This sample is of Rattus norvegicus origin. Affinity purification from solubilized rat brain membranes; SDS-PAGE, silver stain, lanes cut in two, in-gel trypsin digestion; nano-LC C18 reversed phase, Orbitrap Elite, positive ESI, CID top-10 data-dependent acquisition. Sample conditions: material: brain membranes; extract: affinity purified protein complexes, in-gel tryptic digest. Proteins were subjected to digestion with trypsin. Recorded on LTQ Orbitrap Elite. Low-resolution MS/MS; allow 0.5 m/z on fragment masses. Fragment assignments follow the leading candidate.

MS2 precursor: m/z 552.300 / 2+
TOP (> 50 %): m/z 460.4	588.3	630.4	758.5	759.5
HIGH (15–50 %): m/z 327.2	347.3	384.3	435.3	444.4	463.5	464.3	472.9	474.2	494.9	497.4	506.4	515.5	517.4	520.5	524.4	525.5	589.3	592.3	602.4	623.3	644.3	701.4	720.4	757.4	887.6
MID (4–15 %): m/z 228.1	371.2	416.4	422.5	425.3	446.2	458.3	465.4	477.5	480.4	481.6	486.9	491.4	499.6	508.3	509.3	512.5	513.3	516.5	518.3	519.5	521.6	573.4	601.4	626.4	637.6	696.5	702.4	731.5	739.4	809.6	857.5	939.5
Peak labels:
347.3 → y3
460.4 → y4
573.4 → y5
630.4 → y6
759.5 → y7
887.6 → y8
444.4 → y8^2
494.9 → y9^2
474.2 → b4
644.3 → b6
757.4 → b7
327.2 → b3-18
513.3 → b5-18
626.4 → b6-18
739.4 → b7-18
446.2 → a4
Peptide candidates:
1. DTQEGIITVK	99%
Chemical formula: C47H82N12O18 | Intensity explained: 39% | Cleavages seen: 7 of 9 | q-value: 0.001 | Neutral mass: 1102.585 Da